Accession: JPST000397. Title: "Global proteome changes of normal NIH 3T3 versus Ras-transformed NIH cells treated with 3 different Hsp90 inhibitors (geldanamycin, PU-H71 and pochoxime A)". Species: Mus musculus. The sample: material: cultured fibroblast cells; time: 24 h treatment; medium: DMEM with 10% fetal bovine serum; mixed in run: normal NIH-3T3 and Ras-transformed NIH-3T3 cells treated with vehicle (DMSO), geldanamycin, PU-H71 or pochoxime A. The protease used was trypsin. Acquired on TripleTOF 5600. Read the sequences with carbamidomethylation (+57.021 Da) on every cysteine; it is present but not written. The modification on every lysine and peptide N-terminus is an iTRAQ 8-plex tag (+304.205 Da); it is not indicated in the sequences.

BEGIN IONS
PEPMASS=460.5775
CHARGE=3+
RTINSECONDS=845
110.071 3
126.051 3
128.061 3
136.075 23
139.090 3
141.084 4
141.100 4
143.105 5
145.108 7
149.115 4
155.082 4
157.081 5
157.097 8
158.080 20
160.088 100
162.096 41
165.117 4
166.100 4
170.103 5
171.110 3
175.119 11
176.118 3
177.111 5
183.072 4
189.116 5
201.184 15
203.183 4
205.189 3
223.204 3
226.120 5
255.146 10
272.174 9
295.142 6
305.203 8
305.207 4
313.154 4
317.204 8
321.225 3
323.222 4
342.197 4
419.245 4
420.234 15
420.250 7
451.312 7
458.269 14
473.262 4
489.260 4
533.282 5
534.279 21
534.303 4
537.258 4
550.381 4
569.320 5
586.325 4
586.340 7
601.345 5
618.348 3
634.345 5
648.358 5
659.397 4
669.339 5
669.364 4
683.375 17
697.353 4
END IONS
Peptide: DNYPQSVPR
Assignment confidence: secure, 99%
Molecular formula: C53[13C]7H94N17[15N]O19 | Calculated mass: 1378.7148 Da | Precursor mass error: -3.0 ppm | Matched intensity: 26% | Source protein: Unconventional myosin-Ic (Myo1c, Q9WTI7) | Protein's organism: Mus musculus | Precursor neutral mass: 1378.711 Da | Residues the ladder does not order: S6-V7
Identified fragments: 136.075 imm. Y | 534.279 b2 | 683.375 y6 | 420.234 b1 | 458.269 y4 | 175.119 y1 | 255.146 y2-17 | 272.174 y2 | 669.339 a3 | 586.325 y5 | 697.353 b3 | 342.197 y6^2